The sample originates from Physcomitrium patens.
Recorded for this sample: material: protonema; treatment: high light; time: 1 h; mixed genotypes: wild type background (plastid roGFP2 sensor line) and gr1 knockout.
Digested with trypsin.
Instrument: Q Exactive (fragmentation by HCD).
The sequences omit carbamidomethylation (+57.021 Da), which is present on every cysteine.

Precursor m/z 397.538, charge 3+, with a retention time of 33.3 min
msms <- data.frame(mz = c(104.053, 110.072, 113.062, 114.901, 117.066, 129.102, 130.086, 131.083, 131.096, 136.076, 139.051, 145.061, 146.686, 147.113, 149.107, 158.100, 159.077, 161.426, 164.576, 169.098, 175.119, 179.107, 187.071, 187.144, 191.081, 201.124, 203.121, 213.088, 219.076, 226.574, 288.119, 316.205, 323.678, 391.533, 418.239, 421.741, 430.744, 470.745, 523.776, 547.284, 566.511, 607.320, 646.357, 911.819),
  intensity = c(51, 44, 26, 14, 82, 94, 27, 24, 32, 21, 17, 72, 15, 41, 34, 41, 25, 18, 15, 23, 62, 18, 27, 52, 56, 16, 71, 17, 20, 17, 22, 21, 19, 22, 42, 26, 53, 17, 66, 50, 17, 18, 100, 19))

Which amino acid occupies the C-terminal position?
Residue: arginine (R).

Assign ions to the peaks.
175.119,y1 +R
418.239,y3 +KD
547.284,y4 +E
646.357,y5 +V
323.678,y5++
430.744,y7++ +TI
523.776,y9++ +GE
145.061,b2 +GS
421.741,y7-H2O++
117.066,a2
391.533,parent-H2O+++
288.119,internal GET

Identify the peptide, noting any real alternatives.
GSGETIVEKDR
Reliability: 99%
Close rivals: none